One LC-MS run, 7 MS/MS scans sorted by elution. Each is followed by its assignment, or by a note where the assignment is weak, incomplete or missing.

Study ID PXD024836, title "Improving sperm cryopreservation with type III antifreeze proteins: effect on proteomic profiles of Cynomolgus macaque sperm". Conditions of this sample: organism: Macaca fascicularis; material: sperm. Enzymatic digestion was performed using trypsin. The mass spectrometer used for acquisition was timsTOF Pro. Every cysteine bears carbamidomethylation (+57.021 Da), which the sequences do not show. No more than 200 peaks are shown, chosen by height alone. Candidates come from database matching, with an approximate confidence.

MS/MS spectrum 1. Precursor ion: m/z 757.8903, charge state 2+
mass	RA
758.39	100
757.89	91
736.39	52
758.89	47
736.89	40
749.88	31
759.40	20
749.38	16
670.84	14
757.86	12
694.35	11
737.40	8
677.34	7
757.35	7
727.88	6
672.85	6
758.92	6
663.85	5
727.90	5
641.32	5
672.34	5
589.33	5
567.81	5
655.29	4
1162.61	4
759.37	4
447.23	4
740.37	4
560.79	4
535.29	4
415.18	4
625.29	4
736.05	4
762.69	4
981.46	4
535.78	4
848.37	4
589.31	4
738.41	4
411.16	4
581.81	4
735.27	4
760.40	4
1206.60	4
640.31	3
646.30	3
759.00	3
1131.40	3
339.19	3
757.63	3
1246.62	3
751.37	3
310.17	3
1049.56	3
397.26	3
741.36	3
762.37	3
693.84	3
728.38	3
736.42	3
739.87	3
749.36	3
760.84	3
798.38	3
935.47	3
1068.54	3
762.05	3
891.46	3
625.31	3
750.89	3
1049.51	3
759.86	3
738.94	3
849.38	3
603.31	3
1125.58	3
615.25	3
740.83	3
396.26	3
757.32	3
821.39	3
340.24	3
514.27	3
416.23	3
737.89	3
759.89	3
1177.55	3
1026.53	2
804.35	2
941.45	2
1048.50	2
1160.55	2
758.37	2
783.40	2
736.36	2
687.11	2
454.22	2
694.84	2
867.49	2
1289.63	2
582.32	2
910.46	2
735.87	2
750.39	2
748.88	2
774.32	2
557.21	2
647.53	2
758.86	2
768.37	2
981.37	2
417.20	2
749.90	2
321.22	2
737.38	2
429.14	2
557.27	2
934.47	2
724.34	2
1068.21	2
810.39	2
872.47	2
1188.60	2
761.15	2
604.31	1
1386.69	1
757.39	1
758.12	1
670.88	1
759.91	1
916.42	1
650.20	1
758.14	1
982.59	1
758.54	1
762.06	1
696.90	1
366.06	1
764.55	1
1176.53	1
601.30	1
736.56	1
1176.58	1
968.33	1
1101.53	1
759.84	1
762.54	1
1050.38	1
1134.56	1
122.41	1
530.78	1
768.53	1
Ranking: no reliable match

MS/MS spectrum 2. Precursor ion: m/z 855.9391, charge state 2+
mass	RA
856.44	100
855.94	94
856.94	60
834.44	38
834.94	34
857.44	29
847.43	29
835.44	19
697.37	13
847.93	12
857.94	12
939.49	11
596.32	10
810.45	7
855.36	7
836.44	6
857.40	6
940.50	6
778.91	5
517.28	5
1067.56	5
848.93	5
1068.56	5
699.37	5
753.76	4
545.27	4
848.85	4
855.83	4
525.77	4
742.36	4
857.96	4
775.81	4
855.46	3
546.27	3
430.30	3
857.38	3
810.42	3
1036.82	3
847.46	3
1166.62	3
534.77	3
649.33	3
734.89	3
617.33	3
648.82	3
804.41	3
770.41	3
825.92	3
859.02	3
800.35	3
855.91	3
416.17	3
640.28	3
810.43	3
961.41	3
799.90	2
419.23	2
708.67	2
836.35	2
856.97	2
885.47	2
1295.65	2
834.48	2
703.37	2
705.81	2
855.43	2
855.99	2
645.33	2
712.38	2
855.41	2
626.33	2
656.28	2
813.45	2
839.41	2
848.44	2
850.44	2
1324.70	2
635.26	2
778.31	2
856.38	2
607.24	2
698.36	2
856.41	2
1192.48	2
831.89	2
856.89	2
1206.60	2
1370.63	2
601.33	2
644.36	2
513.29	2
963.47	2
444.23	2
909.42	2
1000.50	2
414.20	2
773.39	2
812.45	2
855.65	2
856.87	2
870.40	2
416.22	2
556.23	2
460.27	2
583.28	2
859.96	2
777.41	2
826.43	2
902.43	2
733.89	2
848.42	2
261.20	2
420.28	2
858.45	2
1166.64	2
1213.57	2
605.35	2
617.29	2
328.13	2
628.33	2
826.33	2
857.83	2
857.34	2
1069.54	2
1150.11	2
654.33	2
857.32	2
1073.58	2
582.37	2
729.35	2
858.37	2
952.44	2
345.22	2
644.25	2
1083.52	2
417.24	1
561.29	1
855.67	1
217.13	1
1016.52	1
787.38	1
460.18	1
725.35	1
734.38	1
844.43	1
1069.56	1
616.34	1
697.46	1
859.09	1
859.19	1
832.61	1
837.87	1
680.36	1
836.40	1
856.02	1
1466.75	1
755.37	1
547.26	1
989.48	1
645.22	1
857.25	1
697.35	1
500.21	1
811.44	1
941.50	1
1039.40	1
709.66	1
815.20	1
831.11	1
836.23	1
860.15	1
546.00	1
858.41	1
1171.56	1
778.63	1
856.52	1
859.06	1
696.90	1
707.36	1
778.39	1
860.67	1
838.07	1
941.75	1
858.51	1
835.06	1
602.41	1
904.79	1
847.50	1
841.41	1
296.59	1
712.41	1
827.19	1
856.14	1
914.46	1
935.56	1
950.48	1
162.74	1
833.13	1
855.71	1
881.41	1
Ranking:
* LMK[Carbamyl]EVQEITHNVAR: likely, 80%
* [Carbamyl]-LMKEVQEITHNVAR: unlikely, 5%
The doubt is over which residue is modified.
Fragment assignments, taking the likeliest candidate: a2 217.13; y3 345.22; b3 416.22; a4 517.28; y9-NH3^2 525.77; b4 545.27; y5 596.32; a5 616.34; b5-H2O 626.33; b5 644.36; y6 697.37; y12^2 733.89; y12^2 isotope 734.38; b6-NH3 755.37; y7 810.45; precursor-NH3^2 847.43; precursor-NH3^2 isotope 847.93; precursor-NH3^2 2nd isotope 848.44; precursor^2 855.94; y8 939.49; y8 isotope 940.50; y8 2nd isotope 941.50; y9 1067.56; y9 isotope 1068.56; y9 2nd isotope 1069.56; y10 1166.62; y11 1295.65; y12 1466.75

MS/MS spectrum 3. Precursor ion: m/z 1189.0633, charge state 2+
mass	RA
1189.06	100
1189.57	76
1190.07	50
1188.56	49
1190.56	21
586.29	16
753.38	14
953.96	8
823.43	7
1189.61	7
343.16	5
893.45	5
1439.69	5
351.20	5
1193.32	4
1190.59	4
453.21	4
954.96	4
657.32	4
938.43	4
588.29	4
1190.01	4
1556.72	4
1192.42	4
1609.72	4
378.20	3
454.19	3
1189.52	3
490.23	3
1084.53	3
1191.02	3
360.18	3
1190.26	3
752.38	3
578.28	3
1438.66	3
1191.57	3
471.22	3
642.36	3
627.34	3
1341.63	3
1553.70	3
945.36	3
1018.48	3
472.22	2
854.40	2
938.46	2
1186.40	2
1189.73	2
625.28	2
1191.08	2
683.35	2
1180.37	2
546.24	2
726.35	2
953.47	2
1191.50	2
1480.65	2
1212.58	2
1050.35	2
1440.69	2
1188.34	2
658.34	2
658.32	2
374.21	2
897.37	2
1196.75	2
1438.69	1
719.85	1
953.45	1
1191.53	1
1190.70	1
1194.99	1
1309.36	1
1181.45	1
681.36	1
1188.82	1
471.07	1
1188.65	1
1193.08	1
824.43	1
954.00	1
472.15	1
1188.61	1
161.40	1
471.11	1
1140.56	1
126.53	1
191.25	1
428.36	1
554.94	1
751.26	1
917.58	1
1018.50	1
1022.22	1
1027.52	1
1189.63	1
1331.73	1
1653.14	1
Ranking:
* DQVQPLAADPEEGQQIAPDAQR with an M+1 precursor: confident, 99%
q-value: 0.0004; Order not fixed by the main ion series: D1-V3, P5-L6, E12-I16, P18-D19, A20-R22
Fragment assignments: b3 343.16; y3 374.21; b4-H2O 453.21; b4-NH3 454.19; b4 471.22; y4-NH3 472.22; y5 586.29; y6 657.32; y6 isotope 658.32; b6 681.36; y13^2 719.85; b7 752.38; y7-NH3 753.38; b8 823.43; b8 isotope 824.43; b9 938.46; y18^2 953.47; b10-NH3 1018.48; precursor^2 1188.56; y11 1212.58; y12 1341.63; y13 1438.69; y13 isotope 1439.69; y13 2nd isotope 1440.69; y14 1553.70

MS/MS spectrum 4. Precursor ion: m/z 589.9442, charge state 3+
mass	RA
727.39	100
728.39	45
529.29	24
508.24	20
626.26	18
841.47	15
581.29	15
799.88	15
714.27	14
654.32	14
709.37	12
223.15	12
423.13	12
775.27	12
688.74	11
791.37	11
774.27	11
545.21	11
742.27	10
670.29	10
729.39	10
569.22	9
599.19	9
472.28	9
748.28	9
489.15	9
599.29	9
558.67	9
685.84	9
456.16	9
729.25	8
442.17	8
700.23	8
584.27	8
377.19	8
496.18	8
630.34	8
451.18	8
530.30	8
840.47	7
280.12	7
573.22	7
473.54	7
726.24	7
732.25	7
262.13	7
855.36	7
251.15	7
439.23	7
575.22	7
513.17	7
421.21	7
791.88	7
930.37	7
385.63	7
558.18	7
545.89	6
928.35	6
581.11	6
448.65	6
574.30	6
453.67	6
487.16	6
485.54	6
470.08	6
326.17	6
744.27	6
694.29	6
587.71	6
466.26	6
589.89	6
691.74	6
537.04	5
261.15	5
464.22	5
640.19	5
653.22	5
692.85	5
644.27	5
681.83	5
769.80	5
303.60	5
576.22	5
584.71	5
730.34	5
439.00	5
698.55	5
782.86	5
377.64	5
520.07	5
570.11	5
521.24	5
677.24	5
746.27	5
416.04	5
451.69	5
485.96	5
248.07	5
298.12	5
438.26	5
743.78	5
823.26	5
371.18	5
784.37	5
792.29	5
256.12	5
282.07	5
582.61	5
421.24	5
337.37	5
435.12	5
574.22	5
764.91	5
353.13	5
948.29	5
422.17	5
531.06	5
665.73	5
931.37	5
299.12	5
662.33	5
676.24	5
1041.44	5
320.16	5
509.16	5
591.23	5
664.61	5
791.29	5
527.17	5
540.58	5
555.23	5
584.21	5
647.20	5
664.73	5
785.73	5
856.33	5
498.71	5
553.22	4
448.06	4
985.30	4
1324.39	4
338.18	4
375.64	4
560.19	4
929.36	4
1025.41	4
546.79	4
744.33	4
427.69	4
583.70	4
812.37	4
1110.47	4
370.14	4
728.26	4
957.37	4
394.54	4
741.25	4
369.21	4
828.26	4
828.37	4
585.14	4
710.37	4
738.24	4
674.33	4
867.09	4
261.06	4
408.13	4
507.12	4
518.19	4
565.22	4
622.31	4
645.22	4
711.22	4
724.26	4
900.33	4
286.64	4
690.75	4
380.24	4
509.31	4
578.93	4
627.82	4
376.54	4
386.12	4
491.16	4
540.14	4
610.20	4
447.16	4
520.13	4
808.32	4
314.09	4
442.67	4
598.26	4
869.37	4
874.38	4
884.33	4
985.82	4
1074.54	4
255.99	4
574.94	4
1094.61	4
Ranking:
* WQTDYN[Ammonia-loss]HLPTGPLDK: possible, 45%
* WQ[Ammonia-loss]TDYNHLPTGPLDK: unlikely, 25%
The doubt is over which residue is modified.
Fragment assignments, taking the likeliest candidate: y2 262.13; b2-NH3 298.12; int(LPTG) 369.21; b7-NH3^2 456.16; int(PTGPL) 466.26; y4 472.28; int(DYN[Ammonia-loss]H) 513.17; y5 529.29; y5 isotope 530.30; int(PTGPLD) 581.29; precursor-NH3^3 584.27; y6 630.34; b5-NH3 677.24; y7-H2O 709.37; y7-H2O isotope 710.37; y7 727.39; y7 isotope 728.39; y7 2nd isotope 729.39; b6-NH3 774.27; y14-NH3^2 782.86; b6 791.29; y14^2 791.37; y14^2 isotope 791.88; y8 840.47; b7 928.35; b7 isotope 929.36; b8 1041.44; y10 1074.54

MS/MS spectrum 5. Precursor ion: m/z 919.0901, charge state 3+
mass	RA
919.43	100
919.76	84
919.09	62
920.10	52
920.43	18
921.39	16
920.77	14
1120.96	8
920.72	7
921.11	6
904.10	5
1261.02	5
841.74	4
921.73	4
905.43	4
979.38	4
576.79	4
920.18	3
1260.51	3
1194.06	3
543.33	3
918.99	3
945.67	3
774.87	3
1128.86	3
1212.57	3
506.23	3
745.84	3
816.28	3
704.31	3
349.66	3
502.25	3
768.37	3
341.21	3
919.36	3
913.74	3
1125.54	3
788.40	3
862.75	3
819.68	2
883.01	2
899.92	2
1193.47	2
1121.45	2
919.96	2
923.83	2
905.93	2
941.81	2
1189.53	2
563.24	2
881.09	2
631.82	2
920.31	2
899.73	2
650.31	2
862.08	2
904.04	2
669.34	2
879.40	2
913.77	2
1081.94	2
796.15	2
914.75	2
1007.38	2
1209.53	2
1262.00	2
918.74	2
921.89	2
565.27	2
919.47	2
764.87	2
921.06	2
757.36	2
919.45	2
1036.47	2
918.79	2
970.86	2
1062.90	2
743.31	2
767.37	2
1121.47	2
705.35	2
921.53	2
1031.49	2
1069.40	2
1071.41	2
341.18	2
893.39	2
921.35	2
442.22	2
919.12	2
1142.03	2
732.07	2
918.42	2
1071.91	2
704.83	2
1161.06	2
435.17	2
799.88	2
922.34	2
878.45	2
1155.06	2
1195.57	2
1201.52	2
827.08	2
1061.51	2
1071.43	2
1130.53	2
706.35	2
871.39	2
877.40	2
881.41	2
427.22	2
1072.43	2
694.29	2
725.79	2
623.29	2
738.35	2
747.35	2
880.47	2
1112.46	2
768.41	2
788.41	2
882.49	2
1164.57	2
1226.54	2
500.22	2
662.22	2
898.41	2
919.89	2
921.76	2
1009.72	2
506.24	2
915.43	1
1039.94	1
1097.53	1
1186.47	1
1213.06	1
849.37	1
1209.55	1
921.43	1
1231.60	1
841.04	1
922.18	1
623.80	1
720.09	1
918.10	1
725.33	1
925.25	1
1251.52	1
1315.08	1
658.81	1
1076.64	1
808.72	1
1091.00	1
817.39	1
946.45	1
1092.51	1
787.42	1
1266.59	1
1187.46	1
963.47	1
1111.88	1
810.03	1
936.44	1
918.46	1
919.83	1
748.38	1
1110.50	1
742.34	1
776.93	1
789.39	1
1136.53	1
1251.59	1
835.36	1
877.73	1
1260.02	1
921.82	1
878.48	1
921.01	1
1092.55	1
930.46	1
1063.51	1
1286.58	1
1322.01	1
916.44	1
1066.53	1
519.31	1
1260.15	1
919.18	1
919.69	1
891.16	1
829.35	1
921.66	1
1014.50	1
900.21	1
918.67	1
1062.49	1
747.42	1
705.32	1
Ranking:
* N[Deamidated]GPVHGMGPVGGFPNAGGHYIYLEADK: possible, 50%
Fragment assignments: b5 506.23; b7 694.29; y6 738.35; b16^2 745.84; b19^2 871.39; precursor^3 919.09; y8 1014.50; y20^2 1031.49; b22^2 1091.00; y22^2 1125.54; y23^2 1194.06

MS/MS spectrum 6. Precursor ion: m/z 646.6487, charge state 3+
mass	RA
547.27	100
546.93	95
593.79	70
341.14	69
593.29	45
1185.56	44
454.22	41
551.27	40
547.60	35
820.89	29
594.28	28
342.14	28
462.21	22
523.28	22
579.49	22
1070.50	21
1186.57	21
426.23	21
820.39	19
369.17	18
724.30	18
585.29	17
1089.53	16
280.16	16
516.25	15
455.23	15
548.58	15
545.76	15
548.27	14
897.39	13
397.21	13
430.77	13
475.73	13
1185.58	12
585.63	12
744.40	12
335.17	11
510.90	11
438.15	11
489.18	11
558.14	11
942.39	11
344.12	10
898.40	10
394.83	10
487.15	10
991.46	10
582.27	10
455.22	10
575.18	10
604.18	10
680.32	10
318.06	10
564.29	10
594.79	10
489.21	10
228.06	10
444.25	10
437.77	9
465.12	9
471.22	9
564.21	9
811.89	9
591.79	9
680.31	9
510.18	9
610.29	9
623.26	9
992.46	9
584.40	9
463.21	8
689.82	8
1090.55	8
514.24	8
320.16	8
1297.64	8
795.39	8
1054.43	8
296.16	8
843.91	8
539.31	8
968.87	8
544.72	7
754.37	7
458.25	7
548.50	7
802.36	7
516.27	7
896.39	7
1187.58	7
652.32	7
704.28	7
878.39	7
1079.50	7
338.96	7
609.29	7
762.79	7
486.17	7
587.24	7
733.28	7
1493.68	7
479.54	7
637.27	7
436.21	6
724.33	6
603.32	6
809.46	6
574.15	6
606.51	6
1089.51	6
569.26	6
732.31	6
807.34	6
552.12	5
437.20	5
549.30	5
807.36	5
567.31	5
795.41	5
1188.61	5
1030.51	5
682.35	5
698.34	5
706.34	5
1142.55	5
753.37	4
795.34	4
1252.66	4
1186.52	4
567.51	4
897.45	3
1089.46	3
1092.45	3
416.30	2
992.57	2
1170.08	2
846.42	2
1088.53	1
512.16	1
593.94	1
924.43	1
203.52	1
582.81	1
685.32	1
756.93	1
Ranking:
* DAIPENLPPLT[Dehydrated]ADFAEDK: unlikely, 30%
Fragment assignments: b4 397.21; y4 462.21; y4 isotope 463.21; y11^2 593.29; y5 609.29; b6-NH3 623.26; y13-NH3^2 698.34; y6 724.33; b7 753.37; y7 795.34; y8 878.39; y9 991.46; y9 isotope 992.46; y10-H2O 1070.50; y10 1088.53; y11 1185.58

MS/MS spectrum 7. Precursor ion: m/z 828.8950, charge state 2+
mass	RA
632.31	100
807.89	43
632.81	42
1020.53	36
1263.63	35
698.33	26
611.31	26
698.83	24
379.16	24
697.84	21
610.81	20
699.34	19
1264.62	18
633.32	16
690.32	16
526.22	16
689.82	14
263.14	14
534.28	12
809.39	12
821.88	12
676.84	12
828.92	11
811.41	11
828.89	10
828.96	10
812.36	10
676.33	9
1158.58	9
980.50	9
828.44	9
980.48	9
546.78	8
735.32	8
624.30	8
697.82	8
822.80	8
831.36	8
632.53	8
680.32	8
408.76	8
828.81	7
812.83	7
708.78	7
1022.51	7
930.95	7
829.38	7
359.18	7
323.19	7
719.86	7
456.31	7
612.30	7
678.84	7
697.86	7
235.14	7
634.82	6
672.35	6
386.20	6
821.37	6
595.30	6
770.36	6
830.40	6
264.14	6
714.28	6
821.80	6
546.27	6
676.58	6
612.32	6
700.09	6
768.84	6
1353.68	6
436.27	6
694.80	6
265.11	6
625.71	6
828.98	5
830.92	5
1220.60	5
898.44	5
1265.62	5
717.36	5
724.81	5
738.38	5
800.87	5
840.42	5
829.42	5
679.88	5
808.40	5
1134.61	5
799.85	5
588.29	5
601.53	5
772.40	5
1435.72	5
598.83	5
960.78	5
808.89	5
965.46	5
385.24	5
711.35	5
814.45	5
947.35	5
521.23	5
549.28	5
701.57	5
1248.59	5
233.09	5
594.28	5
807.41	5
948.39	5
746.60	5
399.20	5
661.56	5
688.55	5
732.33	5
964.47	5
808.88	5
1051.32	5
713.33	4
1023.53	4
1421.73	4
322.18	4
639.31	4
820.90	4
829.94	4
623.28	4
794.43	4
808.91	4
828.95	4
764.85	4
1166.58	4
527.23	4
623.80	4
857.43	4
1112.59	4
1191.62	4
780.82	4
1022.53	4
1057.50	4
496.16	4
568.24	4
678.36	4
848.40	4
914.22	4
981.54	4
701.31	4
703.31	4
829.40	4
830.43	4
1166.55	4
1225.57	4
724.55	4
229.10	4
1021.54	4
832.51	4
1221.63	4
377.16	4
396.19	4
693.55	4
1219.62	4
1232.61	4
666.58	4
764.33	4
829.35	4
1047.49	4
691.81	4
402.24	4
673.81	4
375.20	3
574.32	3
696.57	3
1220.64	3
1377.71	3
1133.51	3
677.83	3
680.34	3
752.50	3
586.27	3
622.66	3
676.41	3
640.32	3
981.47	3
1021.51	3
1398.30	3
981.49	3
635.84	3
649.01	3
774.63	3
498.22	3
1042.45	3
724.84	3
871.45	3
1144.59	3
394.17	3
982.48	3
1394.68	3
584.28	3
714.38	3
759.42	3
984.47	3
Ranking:
* YVMPWK[Carbamyl]ENMIFR: possible, 40%
Fragment assignments: a2 235.14; b2 263.14; b2 isotope 264.14; y2 322.18; b3 394.17; y6-H2O^2 396.19; y4-NH3 549.28; int(PWK[Carbamyl]E) 584.28; y9-NH3^2 623.80; y9^2 632.31; y9^2 isotope 632.81; y9^2 2nd isotope 633.32; y5 680.34; y10^2 697.84; y10^2 isotope 698.33; y10^2 2nd isotope 698.83; y10^2 3rd isotope 699.34; y11-H2O^2 738.38; y6 809.39; b6 848.40; y7 980.50; y8 1166.58; y9 1263.63; y10 1394.68